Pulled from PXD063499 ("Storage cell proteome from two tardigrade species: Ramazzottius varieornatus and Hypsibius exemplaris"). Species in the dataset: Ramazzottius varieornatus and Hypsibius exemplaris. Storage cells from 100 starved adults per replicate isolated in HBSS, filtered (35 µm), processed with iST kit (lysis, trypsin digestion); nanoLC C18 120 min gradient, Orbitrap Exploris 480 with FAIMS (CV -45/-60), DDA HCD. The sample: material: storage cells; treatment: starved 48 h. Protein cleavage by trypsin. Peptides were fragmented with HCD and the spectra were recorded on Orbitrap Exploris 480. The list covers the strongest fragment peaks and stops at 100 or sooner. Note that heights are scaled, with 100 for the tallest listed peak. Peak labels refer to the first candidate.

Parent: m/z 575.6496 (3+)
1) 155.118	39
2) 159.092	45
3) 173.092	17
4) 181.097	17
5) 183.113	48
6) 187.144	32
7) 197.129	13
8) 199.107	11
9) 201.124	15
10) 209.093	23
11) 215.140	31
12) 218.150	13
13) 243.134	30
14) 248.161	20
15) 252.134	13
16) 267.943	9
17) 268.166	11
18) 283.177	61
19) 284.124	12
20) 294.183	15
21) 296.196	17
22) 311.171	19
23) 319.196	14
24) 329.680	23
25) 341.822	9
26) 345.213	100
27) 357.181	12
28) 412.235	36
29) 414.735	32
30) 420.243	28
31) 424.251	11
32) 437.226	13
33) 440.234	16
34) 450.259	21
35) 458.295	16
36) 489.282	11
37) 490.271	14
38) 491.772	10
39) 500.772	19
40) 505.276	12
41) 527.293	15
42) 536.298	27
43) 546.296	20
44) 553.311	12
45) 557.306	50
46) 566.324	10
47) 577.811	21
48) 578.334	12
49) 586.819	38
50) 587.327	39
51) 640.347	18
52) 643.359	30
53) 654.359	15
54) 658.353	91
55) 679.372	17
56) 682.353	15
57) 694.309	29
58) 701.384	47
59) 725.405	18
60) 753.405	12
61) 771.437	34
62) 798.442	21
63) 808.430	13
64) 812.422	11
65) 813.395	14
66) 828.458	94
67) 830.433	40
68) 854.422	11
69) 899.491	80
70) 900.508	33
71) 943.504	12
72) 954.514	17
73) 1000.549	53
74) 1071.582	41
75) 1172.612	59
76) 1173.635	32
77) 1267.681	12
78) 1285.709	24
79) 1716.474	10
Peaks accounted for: y2 = 218.150; y3 = 319.196; y4 = 420.243; y5 = 557.306; y6 = 658.353; y6 2+ = 329.680; y7 = 771.437; y8 = 828.458; y8 2+ = 414.735; y9 = 899.491; y9 2+ = 450.259; y10 = 1000.549; y10 2+ = 500.772; y11 = 1071.582; y11 2+ = 536.298; y12 = 1172.612; y12 2+ = 586.819; y13 = 1285.709; y13 2+ = 643.359; b4 = 440.234; b5 = 553.311; b6 = 654.359; b7 = 725.405; b10 = 954.514; y2-NH3 = 201.124; y6-H2O = 640.347; y10-H2O 2+ = 491.772; y11-H2O 2+ = 527.293; y12-H2O 2+ = 577.811; y13-H2O = 1267.681; b8-H2O = 808.430; a4 = 412.235; internal-T[Dehydrated]V-CO = 155.118; internal-TA = 173.092; internal-T[Dehydrated]V = 183.113; internal-LT-CO = 187.144; internal-LT-H2O = 197.129; internal-LT = 215.140; internal-T[Dehydrated]VL = 296.196; Imm-W = 159.092
Candidates, best first: {"AWT[Dehydrated]VLTATAGITHTTAK": "85%"}
Mods: dehydration on T3
Molecular formula: C78H125N21O23
Mass error: +0.7 ppm
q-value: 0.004
Residues whose order the peaks leave open: A1-V4, A16-K17